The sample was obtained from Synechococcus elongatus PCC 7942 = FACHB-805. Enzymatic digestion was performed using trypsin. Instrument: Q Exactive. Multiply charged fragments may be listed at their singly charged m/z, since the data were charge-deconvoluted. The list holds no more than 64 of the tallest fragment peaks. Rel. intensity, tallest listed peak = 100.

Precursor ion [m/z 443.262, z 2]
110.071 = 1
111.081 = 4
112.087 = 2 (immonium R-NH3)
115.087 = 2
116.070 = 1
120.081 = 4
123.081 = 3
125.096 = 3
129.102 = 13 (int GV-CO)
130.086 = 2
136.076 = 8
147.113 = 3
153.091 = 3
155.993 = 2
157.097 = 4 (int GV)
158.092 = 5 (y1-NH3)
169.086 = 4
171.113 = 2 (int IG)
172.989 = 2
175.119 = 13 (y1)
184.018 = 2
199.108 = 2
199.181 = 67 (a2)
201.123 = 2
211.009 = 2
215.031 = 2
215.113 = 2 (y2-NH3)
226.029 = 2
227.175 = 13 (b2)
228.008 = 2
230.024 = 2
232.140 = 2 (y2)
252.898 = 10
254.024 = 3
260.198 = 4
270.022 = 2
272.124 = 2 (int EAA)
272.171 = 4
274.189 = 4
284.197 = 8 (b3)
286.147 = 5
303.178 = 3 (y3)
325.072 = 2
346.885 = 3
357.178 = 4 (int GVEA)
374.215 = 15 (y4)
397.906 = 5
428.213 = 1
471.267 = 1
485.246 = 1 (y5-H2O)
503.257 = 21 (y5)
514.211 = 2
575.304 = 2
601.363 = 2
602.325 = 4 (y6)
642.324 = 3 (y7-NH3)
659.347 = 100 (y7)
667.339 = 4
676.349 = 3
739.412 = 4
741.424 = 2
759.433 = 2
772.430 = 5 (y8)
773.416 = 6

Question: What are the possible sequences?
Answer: LIGVEAAGR
Conf.: very strong

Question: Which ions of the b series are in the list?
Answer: b2 and b3.

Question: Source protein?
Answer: Tryptophan synthase beta chain (trpB, Q31L96), residues 280 to 288.

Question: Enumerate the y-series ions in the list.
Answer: y1, y2, y3, y4, y5, y6, y7 and y8.